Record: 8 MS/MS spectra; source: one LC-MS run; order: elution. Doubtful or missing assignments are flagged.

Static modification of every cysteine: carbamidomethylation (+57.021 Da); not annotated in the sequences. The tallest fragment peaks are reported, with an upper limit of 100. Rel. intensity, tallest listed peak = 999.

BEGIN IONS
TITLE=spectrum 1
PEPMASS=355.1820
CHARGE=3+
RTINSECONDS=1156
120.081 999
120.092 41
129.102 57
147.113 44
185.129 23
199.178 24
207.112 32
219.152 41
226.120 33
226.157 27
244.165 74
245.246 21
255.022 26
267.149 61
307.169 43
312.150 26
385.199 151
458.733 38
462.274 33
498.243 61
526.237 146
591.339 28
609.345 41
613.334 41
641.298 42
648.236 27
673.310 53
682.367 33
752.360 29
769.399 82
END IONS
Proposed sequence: FFSGD(-h2o)RGAPK
Confidence: 0.65
Also possible: FFS(-h2o)GDRGAPK - 0.20
Positional isomers that this scan does not fully resolve.
Identified fragments, taking the likeliest candidate: 120.081 -> immonium F; 129.102 -> y1-H2O; 147.113 -> y1; 226.120 -> internal GAP; 244.165 -> y2; 267.149 -> a2; 385.199 -> y8 2+; 458.733 -> y9 2+; 682.367 -> y7; 752.360 -> y8-NH3; 769.399 -> y8

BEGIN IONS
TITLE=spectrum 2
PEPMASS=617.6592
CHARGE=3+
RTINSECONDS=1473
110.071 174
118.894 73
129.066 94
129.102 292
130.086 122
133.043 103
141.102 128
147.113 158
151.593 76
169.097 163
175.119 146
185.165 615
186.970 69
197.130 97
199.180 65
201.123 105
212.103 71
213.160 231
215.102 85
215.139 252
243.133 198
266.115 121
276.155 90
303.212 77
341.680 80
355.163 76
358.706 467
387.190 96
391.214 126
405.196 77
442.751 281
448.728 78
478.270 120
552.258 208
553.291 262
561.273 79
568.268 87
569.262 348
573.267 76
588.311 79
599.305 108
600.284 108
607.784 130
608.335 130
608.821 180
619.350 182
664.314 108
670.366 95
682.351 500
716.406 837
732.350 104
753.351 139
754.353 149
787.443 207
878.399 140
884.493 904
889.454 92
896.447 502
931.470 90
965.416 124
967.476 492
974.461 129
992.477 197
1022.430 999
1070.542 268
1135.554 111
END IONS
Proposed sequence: QT(-h2o)AASAGLVDAPAPSAASRK
Confidence: 0.55
Also possible: QTAAS(-h2o)AGLVDAPAPSAASRK - 0.30
Positional isomers that this scan does not fully resolve.
Identified fragments, taking the likeliest candidate: 129.066 -> internal AG; 129.102 -> y1-H2O; 130.086 -> y1-NH3; 141.102 -> internal AP-CO; 147.113 -> y1; 169.097 -> internal AP; 185.165 -> internal LV-CO; 212.103 -> b2; 213.160 -> internal LV; 215.102 -> internal VD; 266.115 -> b3-NH3; 303.212 -> y2; 355.163 -> internal DAPA; 358.706 -> y7 2+; 442.751 -> y9 2+; 478.270 -> y10 2+; 569.262 -> b7; 619.350 -> y6; 670.366 -> y14 2+; 682.351 -> b8; 716.406 -> y7; 787.443 -> y8; 884.493 -> y9; 896.447 -> b10; 967.476 -> b11; 1070.542 -> y11

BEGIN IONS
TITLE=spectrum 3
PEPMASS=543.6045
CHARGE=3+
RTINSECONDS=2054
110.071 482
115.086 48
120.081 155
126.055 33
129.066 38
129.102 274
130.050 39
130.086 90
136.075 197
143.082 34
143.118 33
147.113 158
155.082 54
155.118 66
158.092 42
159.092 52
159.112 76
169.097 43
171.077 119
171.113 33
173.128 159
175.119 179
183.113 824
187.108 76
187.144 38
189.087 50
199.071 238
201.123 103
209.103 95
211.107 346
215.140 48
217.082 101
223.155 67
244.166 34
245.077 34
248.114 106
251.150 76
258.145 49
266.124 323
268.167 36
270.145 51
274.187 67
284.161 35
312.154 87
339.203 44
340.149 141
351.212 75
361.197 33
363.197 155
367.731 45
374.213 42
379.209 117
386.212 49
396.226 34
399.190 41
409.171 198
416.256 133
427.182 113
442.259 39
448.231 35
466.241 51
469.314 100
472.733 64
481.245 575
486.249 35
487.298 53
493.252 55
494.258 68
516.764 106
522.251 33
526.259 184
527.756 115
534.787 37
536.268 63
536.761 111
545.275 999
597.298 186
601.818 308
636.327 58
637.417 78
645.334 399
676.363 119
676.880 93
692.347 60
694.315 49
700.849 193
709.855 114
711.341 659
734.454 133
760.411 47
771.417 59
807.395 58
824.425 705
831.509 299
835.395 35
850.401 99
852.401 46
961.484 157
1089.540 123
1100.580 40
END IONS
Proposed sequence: EVE(-h2o)SIGAHLNAYSTR
Confidence: 0.45
Also possible: EVES(-h2o)IGAHLNAYSTR - 0.25; E(-h2o)VESIGAHLNAYSTR - 0.15
Positional isomers that this scan does not fully resolve.
Identified fragments, taking the likeliest candidate: 110.071 -> immonium H; 129.066 -> internal GA; 136.075 -> immonium Y; 143.118 -> internal IG-CO; 158.092 -> y1-NH3; 171.077 -> internal E(-h2o)S-CO; 171.113 -> internal IG; 175.119 -> y1; 189.087 -> internal ST; 199.071 -> internal E(-h2o)S; 201.123 -> a2; 209.103 -> internal AH; 211.107 -> b2-H2O; 223.155 -> internal HL-CO; 251.150 -> internal HL; 258.145 -> internal SIG; 266.124 -> internal GAH; 312.154 -> a3; 340.149 -> b3; 363.197 -> y3; 379.209 -> internal IGAH; 399.190 -> a4; 409.171 -> b4-H2O; 427.182 -> b4; 472.733 -> y8-NH3 2+; 481.245 -> y8 2+; 516.764 -> b10 2+; 522.251 -> b5-H2O; 526.259 -> y4; 536.268 -> y10-H2O 2+; 536.761 -> y10-NH3 2+; 545.275 -> y10 2+; 601.818 -> y11 2+; 636.327 -> y12-H2O 2+; 645.334 -> y12 2+; 694.315 -> y6-NH3; 700.849 -> y13 2+; 711.341 -> y6; 807.395 -> y7-NH3; 824.425 -> y7; 961.484 -> y8; 1089.540 -> y10

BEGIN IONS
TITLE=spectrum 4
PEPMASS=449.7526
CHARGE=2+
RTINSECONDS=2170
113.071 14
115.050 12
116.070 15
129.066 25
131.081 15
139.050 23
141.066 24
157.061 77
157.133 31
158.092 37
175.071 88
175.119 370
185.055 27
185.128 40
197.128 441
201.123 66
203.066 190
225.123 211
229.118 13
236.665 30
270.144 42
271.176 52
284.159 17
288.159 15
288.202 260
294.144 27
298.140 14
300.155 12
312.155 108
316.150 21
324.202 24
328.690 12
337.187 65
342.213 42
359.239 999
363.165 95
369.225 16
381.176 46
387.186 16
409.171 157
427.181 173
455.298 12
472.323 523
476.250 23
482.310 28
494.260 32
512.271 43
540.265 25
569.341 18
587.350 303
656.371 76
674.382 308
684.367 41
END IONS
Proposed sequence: E(-h2o)LSDIALR
Confidence: 0.80
Also possible: ELS(-h2o)DIALR - 0.05
Positional isomers that this scan does not fully resolve.
Identified fragments, taking the likeliest candidate: 157.133 -> internal IA-CO; 158.092 -> y1-NH3; 175.071 -> internal SD-CO; 175.119 -> y1; 185.055 -> internal SD-H2O; 185.128 -> internal IA; 197.128 -> a2; 201.123 -> internal LS; 203.066 -> internal SD; 225.123 -> b2; 229.118 -> internal DI; 236.665 -> y4 2+; 271.176 -> y2-NH3; 284.159 -> a3; 288.202 -> y2; 294.144 -> b3-H2O; 298.140 -> internal LSD-H2O; 300.155 -> internal DIA; 312.155 -> b3; 316.150 -> internal LSD; 328.690 -> y6-H2O 2+; 342.213 -> y3-NH3; 359.239 -> y3; 387.186 -> internal SDIA; 409.171 -> b4-H2O; 427.181 -> b4; 455.298 -> y4-NH3; 472.323 -> y4; 512.271 -> a5; 540.265 -> b5; 569.341 -> y5-H2O; 587.350 -> y5; 656.371 -> y6-H2O; 674.382 -> y6

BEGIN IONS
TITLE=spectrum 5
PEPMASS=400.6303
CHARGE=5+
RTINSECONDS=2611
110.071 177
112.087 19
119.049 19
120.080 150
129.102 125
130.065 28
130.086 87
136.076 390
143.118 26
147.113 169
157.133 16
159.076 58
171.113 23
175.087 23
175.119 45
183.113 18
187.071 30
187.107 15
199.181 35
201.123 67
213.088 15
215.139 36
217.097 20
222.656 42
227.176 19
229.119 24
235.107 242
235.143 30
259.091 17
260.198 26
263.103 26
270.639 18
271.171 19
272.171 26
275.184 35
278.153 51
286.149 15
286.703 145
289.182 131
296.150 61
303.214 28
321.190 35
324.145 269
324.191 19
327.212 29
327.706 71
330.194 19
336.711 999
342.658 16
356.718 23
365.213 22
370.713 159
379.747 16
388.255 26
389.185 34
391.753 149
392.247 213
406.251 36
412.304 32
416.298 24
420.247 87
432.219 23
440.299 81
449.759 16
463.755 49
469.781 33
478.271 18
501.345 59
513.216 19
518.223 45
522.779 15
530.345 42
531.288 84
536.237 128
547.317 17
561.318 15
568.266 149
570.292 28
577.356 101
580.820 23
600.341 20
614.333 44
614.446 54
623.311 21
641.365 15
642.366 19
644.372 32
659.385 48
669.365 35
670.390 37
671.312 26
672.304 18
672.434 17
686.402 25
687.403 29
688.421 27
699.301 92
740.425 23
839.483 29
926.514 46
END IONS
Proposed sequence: RLGLHYVVYS(-h2o)GLENIRK
Confidence: 0.85
Identified fragments: 110.071 -> immonium H; 112.087 -> immonium R-NH3; 129.102 -> y1-H2O; 130.086 -> y1-NH3; 136.076 -> immonium Y; 147.113 -> y1; 289.182 -> b5 2+; 303.214 -> y2; 321.190 -> y5-H2O 2+; 327.212 -> b3; 330.194 -> y5 2+; 370.713 -> b6 2+; 406.251 -> y7-H2O 2+; 412.304 -> a4; 416.298 -> y3; 420.247 -> b7 2+; 440.299 -> b4; 449.759 -> y8 2+; 469.781 -> b8 2+; 522.779 -> y9-NH3 2+; 530.345 -> y4; 531.288 -> y9 2+; 577.356 -> b5; 580.820 -> y10 2+; 614.333 -> b11 2+; 641.365 -> y5-H2O; 642.366 -> y5-NH3; 659.385 -> y5; 740.425 -> b6; 839.483 -> b7

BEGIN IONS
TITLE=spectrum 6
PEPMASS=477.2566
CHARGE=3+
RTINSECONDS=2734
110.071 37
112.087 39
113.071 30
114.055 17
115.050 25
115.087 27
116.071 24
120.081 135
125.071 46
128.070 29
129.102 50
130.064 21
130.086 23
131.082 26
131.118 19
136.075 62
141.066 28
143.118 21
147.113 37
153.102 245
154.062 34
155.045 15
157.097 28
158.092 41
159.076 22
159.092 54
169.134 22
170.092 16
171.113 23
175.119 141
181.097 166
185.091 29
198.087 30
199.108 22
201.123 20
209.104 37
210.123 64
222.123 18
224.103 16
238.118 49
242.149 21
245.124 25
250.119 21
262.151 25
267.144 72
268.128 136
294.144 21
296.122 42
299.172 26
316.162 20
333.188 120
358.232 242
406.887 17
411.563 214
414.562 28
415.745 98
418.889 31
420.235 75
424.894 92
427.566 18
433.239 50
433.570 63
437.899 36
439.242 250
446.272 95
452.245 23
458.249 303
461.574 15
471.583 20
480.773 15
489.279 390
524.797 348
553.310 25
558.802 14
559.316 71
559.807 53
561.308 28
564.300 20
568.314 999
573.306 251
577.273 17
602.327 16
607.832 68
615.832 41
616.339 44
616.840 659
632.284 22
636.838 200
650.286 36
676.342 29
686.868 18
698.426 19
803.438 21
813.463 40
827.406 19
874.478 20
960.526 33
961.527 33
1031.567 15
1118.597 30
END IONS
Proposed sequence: GGT(-h2o)PSAFDRILASR
Confidence: 0.90
Identified fragments: 112.087 -> immonium R-NH3; 113.071 -> internal GT(-h2o)-CO; 115.050 -> b2; 120.081 -> immonium F; 131.082 -> internal SA-CO; 141.066 -> internal GT(-h2o); 153.102 -> internal T(-h2o)P-CO; 157.097 -> internal PS-CO; 158.092 -> y1-NH3; 159.076 -> internal SA; 170.092 -> a3; 175.119 -> y1; 181.097 -> internal T(-h2o)P; 185.091 -> internal PS; 198.087 -> b3; 238.118 -> internal GT(-h2o)P; 245.124 -> y2-NH3; 250.119 -> internal T(-h2o)PS-H2O; 262.151 -> y2; 268.128 -> internal T(-h2o)PS; 316.162 -> y3-NH3; 333.188 -> y3; 358.232 -> y6 2+; 411.563 -> y11 3+; 415.745 -> y7 2+; 439.242 -> y12 3+; 446.272 -> y4; 458.249 -> y13 3+; 471.583 -> p-NH3 3+; 489.279 -> y8 2+; 524.797 -> y9 2+; 559.807 -> y10-NH3 2+; 568.314 -> y10 2+; 607.832 -> y11-H2O 2+; 616.840 -> y11 2+; 686.868 -> y13 2+; 698.426 -> y6-NH3; 813.463 -> y7-NH3; 960.526 -> y8-NH3; 961.527 -> y8-NH3 isotope; 1031.567 -> y9-NH3; 1118.597 -> y10-NH3

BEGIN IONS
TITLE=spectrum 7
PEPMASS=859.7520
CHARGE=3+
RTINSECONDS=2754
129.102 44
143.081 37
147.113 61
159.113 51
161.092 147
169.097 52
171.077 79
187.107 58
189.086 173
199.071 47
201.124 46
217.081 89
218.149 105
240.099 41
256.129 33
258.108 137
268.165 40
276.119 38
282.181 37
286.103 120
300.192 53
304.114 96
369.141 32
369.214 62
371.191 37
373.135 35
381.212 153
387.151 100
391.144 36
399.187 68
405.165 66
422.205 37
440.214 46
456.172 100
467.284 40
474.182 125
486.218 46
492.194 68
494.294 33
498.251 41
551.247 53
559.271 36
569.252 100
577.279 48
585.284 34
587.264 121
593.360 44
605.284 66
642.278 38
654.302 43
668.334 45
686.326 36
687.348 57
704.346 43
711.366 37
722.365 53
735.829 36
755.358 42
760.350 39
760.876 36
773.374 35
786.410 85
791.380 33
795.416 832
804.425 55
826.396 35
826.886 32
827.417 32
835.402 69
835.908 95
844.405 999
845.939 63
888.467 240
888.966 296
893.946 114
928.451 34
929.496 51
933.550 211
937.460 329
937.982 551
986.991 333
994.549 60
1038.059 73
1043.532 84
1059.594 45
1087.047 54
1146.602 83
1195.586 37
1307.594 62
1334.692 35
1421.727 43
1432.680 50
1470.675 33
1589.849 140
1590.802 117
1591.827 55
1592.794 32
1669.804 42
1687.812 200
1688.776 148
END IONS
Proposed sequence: TSSESIVSVPASSTSGS(ph)PSRVIYAK
Confidence: 0.85
Also possible: TSSESIVSVPASSTS(ph)GSPSRVIYAK - 0.05
Positional isomers that this scan does not fully resolve.
Identified fragments, taking the likeliest candidate: 129.102 -> y1-H2O; 147.113 -> y1; 159.113 -> internal VS-CO; 161.092 -> a2; 169.097 -> internal PA; 171.077 -> b2-H2O; 187.107 -> internal VS; 189.086 -> b2; 199.071 -> internal SE-H2O; 201.124 -> y2-NH3; 217.081 -> internal SE; 218.149 -> y2; 256.129 -> internal PAS; 258.108 -> b3-H2O; 268.165 -> internal VPA; 276.119 -> b3; 282.181 -> internal SIV-H2O; 286.103 -> internal SSE-H2O; 300.192 -> internal SIV; 304.114 -> internal SSE; 381.212 -> y3; 387.151 -> b4-H2O; 391.144 -> internal SSES; 405.165 -> b4; 467.284 -> y8 2+; 474.182 -> b5-H2O; 492.194 -> b5; 494.294 -> y4; 577.279 -> a6; 587.264 -> b6-H2O; 593.360 -> y5; 605.284 -> b6; 686.326 -> b7-H2O; 704.346 -> b7; 711.366 -> y14-H3PO4 2+; 760.350 -> y14 2+; 773.374 -> b8-H2O; 791.380 -> b8; 795.416 -> y16-H3PO4 2+; 835.402 -> y16-H2O 2+; 835.908 -> y16-NH3 2+; 844.405 -> y16 2+; 888.467 -> y18-H3PO4 2+; 888.966 -> y18-H3PO4 2+ isotope; 893.946 -> y17 2+; 928.451 -> y18-H2O 2+; 933.550 -> y8; 937.460 -> y18 2+; 986.991 -> y19 2+; 994.549 -> y20-H3PO4 2+; 1038.059 -> y21-H3PO4 2+; 1043.532 -> y20 2+; 1059.594 -> y10-H3PO4; 1087.047 -> y21 2+; 1334.692 -> y13-H3PO4; 1421.727 -> y14-H3PO4; 1432.680 -> y13; 1589.849 -> y16-H3PO4; 1669.804 -> y16-H2O; 1687.812 -> y16

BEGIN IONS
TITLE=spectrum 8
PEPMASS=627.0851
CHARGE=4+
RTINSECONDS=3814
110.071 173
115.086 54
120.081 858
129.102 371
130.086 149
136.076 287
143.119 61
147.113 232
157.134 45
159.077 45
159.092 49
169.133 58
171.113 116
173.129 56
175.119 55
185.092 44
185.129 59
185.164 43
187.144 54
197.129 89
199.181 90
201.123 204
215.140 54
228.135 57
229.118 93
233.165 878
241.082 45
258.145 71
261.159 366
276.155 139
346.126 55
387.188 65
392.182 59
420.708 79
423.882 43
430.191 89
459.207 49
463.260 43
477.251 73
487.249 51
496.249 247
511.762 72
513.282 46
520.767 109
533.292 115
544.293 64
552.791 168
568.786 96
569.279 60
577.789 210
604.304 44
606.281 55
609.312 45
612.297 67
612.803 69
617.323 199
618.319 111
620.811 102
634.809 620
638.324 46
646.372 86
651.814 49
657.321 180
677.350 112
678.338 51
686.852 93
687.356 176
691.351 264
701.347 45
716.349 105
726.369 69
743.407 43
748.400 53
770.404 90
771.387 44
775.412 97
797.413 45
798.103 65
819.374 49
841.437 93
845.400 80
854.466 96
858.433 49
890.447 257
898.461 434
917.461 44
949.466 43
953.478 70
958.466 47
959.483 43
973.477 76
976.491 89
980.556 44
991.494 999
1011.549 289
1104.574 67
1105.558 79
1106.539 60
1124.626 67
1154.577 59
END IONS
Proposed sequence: FRGHLDNISNNLLIGAINIEN(-nh3)GK
Confidence: 0.50
Also possible: FRGHLDNISNNLLIGAIN(-nh3)IENGK - 0.20
Positional isomers that this scan does not fully resolve.
Identified fragments, taking the likeliest candidate: 110.071 -> immonium H; 120.081 -> immonium F; 129.102 -> y1-H2O; 130.086 -> y1-NH3; 147.113 -> y1; 420.708 -> b7 2+; 430.191 -> y4; 477.251 -> b8 2+; 511.762 -> b9-H2O 2+; 520.767 -> b9 2+; 568.786 -> b10-H2O 2+; 569.279 -> b10-NH3 2+; 577.789 -> b10 2+; 634.809 -> b11 2+; 657.321 -> y6; 691.351 -> b12 2+; 726.369 -> b6; 770.404 -> y7; 841.437 -> y8; 898.461 -> y9; 1011.549 -> y10; 1124.626 -> y11; 1154.577 -> b10

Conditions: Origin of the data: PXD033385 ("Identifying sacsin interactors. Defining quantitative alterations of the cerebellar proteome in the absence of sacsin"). The study's record names Homo sapiens and Mus musculus. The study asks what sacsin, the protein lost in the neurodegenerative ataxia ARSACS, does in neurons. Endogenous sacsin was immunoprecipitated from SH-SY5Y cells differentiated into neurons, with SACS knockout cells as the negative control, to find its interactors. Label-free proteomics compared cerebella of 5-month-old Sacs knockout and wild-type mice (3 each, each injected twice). The sample: strain: C57BL/6; material: cerebellum; genotype: wild type; extract: whole tissue lysate (8 M urea); method: Orbitrap Exploris 480. Digested with trypsin. How were the ions fragmented? By HCD.